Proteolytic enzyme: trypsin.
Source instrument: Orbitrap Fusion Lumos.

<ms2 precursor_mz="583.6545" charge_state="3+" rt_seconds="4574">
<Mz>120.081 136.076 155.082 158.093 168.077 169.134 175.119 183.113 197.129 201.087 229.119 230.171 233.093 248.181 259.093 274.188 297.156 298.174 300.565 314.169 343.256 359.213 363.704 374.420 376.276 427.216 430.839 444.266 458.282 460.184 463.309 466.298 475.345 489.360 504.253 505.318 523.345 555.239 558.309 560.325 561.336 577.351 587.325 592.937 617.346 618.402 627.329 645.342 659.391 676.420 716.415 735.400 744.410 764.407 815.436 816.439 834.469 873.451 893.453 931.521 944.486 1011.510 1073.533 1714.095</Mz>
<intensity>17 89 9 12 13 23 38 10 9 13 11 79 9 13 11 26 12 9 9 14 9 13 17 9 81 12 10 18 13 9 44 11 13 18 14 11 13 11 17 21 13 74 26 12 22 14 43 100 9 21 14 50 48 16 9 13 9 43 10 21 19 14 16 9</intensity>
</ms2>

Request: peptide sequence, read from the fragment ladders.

For the precursor at m/z 583.6545 in charge state 3+, the neutral mass is 1747.942 Da.

From a start of water plus a proton (19.018), the y ions read from the C-terminal end:
y1 376.276: +357.258 = K(+229.16)
y2 463.309: +87.033 = S
y3 577.351: +114.042 = N
y4 676.420: +99.069 = V
MH+ - last y ion: 1072.53 = a gap of unknown composition

In the b series, reading runs from the N-terminus and begins at a proton (1.007):
b2 444.266: +443.259 = maybe D + V, after taking off the terminal +229.16; order not shown
b3 558.309: +114.043 = N
b4 645.342: +87.033 = S
b5 744.410: +99.068 = V
b6 873.451: +129.041 = E
b7 944.486: +71.035 = A
b8 1073.533: +129.047 = E

So far the sequence reads (443.259 Da)NSVEAEVNSK(tmt), with masses in place of the unread parts.

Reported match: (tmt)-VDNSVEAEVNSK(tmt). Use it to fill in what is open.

The gap of 443.259 is (tmt)-VD, calculated 443.258.
Whole peptide: calculated 1747.936 Da, measured 1747.942.

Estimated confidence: 0.99
What each peak is: [(376.276, "y1"), (463.309, "y2"), (577.351, "y3"), (676.420, "y4"), (444.266, "b2"), (558.309, "b3"), (645.342, "b4"), (744.410, "b5"), (873.451, "b6"), (944.486, "b7"), (1073.533, "b8"), (560.325, "y3-NH3"), (659.391, "y4-NH3"), (587.325, "y9-H2O++"), (627.329, "b4-H2O"), (617.346, "a4"), (716.415, "a5"), (201.087, "int. EA"), (229.119, "int. VE"), (230.171, "intact tag")]